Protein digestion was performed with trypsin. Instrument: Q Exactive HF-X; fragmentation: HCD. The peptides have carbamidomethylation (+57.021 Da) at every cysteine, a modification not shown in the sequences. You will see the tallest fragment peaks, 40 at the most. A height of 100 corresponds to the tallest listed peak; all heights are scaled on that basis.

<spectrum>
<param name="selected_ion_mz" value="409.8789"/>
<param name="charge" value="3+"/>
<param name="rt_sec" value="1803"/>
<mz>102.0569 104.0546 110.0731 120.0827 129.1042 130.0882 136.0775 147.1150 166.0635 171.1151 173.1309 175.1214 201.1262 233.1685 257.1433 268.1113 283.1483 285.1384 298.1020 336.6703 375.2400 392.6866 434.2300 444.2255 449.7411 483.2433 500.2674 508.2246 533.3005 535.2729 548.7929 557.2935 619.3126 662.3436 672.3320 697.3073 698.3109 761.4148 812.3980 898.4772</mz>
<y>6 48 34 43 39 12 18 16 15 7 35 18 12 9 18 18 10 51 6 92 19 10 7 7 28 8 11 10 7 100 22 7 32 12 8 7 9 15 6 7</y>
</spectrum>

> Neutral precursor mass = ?
The m/z less the proton mass (1.00728), all multiplied by 3, is 1226.615 Da.

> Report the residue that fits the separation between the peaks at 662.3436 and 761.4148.
Gap of 99.0712 observed, consistent with residue mass 99.0684 for valine (V).

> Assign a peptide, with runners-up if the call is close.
{"MPTHVEVSAEK": "99%"}

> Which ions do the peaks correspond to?
147.1150: y1 | 434.2300: y4 | 533.3005: y5 | 662.3436: y6 | 761.4148: y7 | 898.4772: y8 | 449.7411: y8²⁺ | 500.2674: y9²⁺ | 548.7929: y10²⁺ | 129.1042: y1-H2O | 130.0882: y1-NH3 | 102.0569: imm. E | 104.0546: imm. M | 110.0731: imm. H

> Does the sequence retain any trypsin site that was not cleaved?
No missed sites.

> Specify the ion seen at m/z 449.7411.
The ion observed at m/z 449.7411 is y8²⁺. It represents the last 8 residues (HVEVSAEK), charge 2+.

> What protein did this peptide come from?
mRNA interferase (RAK27_03070, A0AAW9K1G9, Carnobacterium maltaromaticum), residues 55 to 65.